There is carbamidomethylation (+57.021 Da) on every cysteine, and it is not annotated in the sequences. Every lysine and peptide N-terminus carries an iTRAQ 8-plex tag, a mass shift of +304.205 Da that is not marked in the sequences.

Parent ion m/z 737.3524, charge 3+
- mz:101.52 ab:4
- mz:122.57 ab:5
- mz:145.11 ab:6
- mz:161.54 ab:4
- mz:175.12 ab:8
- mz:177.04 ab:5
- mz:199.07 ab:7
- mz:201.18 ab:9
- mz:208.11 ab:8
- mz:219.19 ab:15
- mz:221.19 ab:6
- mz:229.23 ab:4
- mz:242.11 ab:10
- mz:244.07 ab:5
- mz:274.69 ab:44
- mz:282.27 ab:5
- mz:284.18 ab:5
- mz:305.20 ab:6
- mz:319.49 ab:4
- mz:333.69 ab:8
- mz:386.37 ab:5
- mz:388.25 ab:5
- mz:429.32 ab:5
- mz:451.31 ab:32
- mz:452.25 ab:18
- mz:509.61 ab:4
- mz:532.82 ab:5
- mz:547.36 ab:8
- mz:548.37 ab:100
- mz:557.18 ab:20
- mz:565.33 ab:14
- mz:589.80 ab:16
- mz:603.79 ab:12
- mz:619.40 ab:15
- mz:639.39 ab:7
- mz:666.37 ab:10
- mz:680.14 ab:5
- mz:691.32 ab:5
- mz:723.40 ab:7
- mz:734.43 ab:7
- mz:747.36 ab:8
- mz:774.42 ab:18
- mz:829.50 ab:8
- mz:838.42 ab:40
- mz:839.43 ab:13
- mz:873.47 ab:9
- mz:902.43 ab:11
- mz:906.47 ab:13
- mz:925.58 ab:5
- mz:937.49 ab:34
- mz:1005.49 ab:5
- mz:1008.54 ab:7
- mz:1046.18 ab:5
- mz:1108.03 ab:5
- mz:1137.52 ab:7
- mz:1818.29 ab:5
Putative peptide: M(ox)LTGDVAS(ph)EGDDAPK (firm)
Error: -3.7 ppm
Backbone bonds with an ion: 12 of 14
Stretches of unproven order: S8-E9, G10-D11
Fragment annotation: y1 +K (451.31), y2 +P (548.37), y2++ (274.69), y3 +A (619.40), y4 +D (734.43), y6 +GD (906.47), b1 +M(ox) (452.25), b2 +L (565.33), b3 +T (666.37), b4 +G (723.40), b5 +D (838.42), b6 +V (937.49), b7 +A (1008.54), b5-CH4SO (774.42), b5 isotope (839.43)

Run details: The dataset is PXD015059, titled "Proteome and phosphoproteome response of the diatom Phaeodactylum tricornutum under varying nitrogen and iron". The sample originates from Phaeodactylum tricornutum. Instrument | LTQ Orbitrap Velos.